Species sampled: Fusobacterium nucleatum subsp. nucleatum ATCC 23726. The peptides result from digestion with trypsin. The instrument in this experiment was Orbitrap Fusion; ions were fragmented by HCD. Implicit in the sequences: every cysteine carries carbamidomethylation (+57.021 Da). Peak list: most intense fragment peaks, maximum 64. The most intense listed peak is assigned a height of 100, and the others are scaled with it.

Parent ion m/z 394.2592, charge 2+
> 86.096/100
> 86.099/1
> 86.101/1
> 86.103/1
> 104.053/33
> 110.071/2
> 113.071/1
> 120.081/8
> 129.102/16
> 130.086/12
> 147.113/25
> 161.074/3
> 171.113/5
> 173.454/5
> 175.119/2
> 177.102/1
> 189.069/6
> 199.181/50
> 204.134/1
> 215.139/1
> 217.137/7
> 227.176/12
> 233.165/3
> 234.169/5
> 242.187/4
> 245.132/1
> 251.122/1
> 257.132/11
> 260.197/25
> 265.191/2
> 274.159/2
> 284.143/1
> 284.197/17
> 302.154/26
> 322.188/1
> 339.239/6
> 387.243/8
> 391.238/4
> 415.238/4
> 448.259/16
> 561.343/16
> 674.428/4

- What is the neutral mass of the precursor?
  786.504 Da, the result of (m/z minus 1.00728) times 2.

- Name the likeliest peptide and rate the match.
  LLLGMIK (high)

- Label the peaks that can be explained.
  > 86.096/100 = Imm-L/I
> 86.099/1 = unknown
> 86.101/1 = unknown
> 86.103/1 = unknown
> 104.053/33 = Imm-M
> 110.071/2 = unknown
> 113.071/1 = unknown
> 120.081/8 = unknown
> 129.102/16 = y(1)-H2O
> 130.086/12 = y(1)-NH3
> 147.113/25 = y(1)
> 161.074/3 = internal-GM-CO
> 171.113/5 = internal-LG
> 173.454/5 = unknown
> 175.119/2 = unknown
> 177.102/1 = unknown
> 189.069/6 = internal-GM
> 199.181/50 = a(2)
> 204.134/1 = unknown
> 215.139/1 = unknown
> 217.137/7 = internal-MI-CO
> 227.176/12 = b(2)
> 233.165/3 = unknown
> 234.169/5 = unknown
> 242.187/4 = y(2)-H2O
> 245.132/1 = internal-MI
> 251.122/1 = unknown
> 257.132/11 = unknown
> 260.197/25 = y(2)
> 265.191/2 = unknown
> 274.159/2 = unknown
> 284.143/1 = unknown
> 284.197/17 = internal-LLG
> 302.154/26 = internal-LGM
> 322.188/1 = unknown
> 339.239/6 = unknown
> 387.243/8 = unknown
> 391.238/4 = y(3)
> 415.238/4 = internal-LLGM
> 448.259/16 = y(4)
> 561.343/16 = y(5)
> 674.428/4 = y(6)

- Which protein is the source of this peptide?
  MORN repeat protein (HMPREF0397_2085, D5RFV0), residues 43 to 49.

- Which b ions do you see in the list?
  b2.

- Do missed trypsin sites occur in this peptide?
  No.

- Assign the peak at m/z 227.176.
  At m/z 227.176 the ion is b(2), which denotes the first 2 residues (LL), charge 1+.